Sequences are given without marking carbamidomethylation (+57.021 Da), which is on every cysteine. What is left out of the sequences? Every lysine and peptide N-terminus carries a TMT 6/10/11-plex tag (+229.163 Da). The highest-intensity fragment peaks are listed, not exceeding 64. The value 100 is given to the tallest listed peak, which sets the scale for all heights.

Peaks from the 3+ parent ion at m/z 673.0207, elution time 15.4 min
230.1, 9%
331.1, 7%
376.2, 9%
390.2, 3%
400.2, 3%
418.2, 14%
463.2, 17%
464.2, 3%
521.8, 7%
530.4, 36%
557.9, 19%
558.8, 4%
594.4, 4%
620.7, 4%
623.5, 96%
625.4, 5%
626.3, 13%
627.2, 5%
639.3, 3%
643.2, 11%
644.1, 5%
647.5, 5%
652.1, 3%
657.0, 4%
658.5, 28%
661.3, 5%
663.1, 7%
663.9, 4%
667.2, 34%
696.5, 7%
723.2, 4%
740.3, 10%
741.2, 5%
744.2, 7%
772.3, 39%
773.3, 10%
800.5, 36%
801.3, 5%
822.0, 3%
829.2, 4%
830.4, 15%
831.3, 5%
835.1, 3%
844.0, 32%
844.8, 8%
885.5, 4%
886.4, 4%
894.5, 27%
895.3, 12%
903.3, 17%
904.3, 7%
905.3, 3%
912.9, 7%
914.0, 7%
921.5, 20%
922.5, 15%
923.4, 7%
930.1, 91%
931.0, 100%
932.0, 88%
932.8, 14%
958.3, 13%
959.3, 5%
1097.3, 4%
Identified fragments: 376.2 [y1 +K] | 463.2 [y2 +S] | 626.3 [y3 +Y] | 740.3 [y4 +N] | 903.3 [y5 +Y] | 530.4 [y6(2+) +R] | 623.5 [y8(2+) +GE] | 800.5 [y11(2+) +PQE] | 844.0 [y12(2+) +S] | 331.1 [b1 +T] | 418.2 [b2 +S] | 643.2 [b4 +PQ] | 772.3 [b5 +E] | 958.3 [b7 +GE] | 557.9 [b8(2+) +R] | 639.3 [b9(2+) +Y] | 723.2 [y4-NH3] | 400.2 [b2-H2O] | 390.2 [a2] | 744.2 [a5] | 667.2 [prec-H2O(3+)] | 464.2 [y2 isotope] | 627.2 [y3 isotope] | 644.1 [b4 isotope] | 741.2 [y4 isotope] | 773.3 [b5 isotope] | 904.3 [y5 isotope] | 959.3 [b7 isotope]
Best candidate: TSPQEGERYNYSK
Est. probability: 99%
Alternative assignments: none found
Elemental formula: C82[13C]8H139N21[15N]2O29 | Matched intensity: 46% | Neutral mass: 2016.040 Da | Order not fixed by the main ion series: P3-Q4, G6-E7

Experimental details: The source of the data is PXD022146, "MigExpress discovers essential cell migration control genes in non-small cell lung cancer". Sampled organism(s): Homo sapiens. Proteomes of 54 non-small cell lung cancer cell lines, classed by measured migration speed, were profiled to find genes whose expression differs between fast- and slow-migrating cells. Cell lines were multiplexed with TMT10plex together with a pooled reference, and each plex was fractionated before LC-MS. Sample conditions: material: cultured cells (cell lysate); medium: RPMI with 10% FBS. Peptides were produced with trypsin as the protease. The instrument was Orbitrap Fusion Lumos, and the fragmentation method was CID. Fragments were measured at unit resolution, so match them within 0.5 m/z.